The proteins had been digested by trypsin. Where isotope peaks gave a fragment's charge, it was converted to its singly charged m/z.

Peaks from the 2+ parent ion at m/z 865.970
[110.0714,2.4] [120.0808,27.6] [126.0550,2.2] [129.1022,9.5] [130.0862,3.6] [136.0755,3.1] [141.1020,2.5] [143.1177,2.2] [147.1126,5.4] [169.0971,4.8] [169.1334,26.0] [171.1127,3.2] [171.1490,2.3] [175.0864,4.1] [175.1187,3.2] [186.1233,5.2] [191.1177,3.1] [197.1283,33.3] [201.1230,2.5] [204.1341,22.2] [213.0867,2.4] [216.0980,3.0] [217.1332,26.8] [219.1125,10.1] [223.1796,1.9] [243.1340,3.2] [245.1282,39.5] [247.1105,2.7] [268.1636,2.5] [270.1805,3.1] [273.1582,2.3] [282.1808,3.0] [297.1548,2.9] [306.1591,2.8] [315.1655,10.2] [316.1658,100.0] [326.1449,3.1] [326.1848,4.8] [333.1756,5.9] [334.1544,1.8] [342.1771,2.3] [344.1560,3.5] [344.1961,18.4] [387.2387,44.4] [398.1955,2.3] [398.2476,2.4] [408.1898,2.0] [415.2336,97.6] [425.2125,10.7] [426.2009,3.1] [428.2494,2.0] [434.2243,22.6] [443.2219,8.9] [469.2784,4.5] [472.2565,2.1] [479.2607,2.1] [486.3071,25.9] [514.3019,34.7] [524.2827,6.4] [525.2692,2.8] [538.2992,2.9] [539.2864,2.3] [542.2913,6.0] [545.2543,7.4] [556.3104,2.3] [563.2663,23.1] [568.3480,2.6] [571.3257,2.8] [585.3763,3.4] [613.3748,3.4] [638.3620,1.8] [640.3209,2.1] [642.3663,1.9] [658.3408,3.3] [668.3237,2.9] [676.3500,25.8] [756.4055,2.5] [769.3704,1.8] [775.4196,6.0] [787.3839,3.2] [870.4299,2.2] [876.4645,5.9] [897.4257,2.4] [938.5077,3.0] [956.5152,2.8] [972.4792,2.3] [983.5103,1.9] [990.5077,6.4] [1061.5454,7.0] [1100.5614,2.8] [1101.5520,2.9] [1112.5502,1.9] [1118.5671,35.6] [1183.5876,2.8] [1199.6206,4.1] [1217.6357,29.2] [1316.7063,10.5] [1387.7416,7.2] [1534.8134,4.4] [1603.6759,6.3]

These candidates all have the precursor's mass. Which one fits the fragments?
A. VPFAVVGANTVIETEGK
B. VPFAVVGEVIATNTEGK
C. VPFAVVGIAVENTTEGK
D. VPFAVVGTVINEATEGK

Choice A, VPFAVVGANTVIETEGK.

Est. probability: 99%
What each peak is:
- 147.1126: y1
- 204.1341: y2
- 333.1756: y3
- 434.2243: y4
- 563.2663: y5
- 676.3500: y6
- 775.4196: y7
- 876.4645: y8
- 990.5077: y9
- 1061.5454: y10
- 1118.5671: y11
- 1217.6357: y12
- 1316.7063: y13
- 1387.7416: y14
- 1534.8134: y15
- 197.1283: b2
- 344.1961: b3
- 415.2336: b4
- 514.3019: b5
- 613.3748: b6
- 956.5152: b10
- 129.1022: y1-18
- 130.0862: y1-17
- 186.1233: y2-18
- 315.1655: y3-18
- 545.2543: y5-18
- 658.3408: y6-18
- 1100.5614: y11-18
- 1199.6206: y12-18
- 326.1848: b3-18
- 938.5077: b10-18
- 169.1334: a2
- 387.2387: a4
- 486.3071: a5
- 585.3763: a6
- 143.1177: int(AV-28)
- 171.1127: int(AV)
- 191.1177: int(FA-28)
- 201.1230: int(TV)
- 216.0980: int(NT)
- 217.1332: int(PF-28)
- 219.1125: int(FA)
- 243.1340: int(IE)
- 245.1282: int(PF)
- 270.1805: int(AVV)
- 316.1658: int(PFA)
- 342.1771: int(VGAN)
- 344.1560: int(GANT)
- 428.2494: int(NTVI)
- 571.3257: int(PFAVVG)
- 120.0808: Imm-F